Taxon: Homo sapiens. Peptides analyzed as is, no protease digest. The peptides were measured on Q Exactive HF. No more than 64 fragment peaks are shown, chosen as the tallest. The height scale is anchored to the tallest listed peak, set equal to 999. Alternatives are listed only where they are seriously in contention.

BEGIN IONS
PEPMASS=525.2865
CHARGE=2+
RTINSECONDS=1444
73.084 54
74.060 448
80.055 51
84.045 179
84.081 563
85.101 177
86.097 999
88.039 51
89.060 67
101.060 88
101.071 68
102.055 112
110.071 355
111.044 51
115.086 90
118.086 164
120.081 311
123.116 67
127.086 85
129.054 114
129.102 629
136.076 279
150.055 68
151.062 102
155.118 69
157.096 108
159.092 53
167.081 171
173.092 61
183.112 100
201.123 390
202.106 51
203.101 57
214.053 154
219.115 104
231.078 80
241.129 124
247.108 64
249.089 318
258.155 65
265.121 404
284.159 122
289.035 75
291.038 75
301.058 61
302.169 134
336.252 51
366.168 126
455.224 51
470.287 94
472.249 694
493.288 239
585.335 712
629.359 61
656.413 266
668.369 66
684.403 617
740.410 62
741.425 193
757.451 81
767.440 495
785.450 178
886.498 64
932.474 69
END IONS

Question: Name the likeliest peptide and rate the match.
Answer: TRVDLVTM(ox)V
How sure: 0.99
Also possible: n/a

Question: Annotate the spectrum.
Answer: {"74.060": "a1", "86.097": "L/I immonium", "88.039": "D immonium", "118.086": "y1", "201.123": "y2-CH4SO", "231.078": "internal-TM(ox)-H2O", "241.129": "b2-NH3", "249.089": "internal-TM(ox)", "258.155": "b2", "265.121": "y2", "302.169": "y3-CH4SO", "366.168": "y3", "455.224": "b4-NH3", "472.249": "b4", "493.288": "precursor-CH4SO²⁺", "585.335": "b5", "684.403": "b6", "757.451": "a7", "767.440": "b7-H2O", "785.450": "b7"}

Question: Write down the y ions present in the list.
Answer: y1, y2 and y3.

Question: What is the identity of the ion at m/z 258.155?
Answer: At m/z 258.155 the ion is b2, which denotes the first 2 residues (TR), charge 1+.